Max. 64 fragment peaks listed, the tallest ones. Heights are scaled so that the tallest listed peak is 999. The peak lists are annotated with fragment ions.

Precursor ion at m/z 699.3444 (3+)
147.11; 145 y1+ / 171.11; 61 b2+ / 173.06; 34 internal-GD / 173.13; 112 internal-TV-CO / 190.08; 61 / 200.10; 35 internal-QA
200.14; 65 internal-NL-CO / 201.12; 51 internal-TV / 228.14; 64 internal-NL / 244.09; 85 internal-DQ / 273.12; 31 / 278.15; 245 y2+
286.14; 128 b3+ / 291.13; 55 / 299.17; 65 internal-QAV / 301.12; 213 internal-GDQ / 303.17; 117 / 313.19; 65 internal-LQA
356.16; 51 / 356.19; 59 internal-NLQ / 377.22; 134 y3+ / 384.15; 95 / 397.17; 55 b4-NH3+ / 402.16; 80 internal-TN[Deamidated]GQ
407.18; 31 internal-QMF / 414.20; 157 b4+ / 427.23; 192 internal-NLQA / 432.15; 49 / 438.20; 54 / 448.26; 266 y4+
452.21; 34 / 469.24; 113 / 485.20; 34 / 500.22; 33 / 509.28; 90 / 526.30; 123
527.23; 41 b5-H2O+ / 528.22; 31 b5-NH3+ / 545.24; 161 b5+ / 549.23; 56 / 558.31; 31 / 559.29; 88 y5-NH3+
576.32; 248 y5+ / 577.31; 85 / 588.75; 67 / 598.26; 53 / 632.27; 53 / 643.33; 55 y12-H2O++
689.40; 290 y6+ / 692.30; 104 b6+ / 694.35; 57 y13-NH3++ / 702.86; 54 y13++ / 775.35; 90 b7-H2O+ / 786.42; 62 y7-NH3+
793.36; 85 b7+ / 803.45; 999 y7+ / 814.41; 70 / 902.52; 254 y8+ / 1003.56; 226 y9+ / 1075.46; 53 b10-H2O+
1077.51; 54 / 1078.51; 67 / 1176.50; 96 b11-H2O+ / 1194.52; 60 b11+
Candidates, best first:
#1 LGDQMFTN[Deamidated]GQTVNLQAVMK, 0.90
#2 LGDQMFTNGQ[Deamidated]TVNLQAVMK, 0.10
Modifications: deamidation on N8
Chemical formula: C89H146N24O30S2
Precursor error: +1.7 ppm
Share of listed intensity explained: 79%
Bond coverage: 15 of 18
Protein: DNA-directed RNA polymerase I subunit RPA1 (POLR1A, O95602)
Residues: 315-333
Species: Homo sapiens
Order taken from the database: L1-G2, N8-Q10

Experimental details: The sample was obtained from Homo sapiens. The sample: treatment: SP1 motif DNA; method: label-free; digestion: trypsin and LysC. Digestion protease: trypsin. Fragmentation mode: HCD.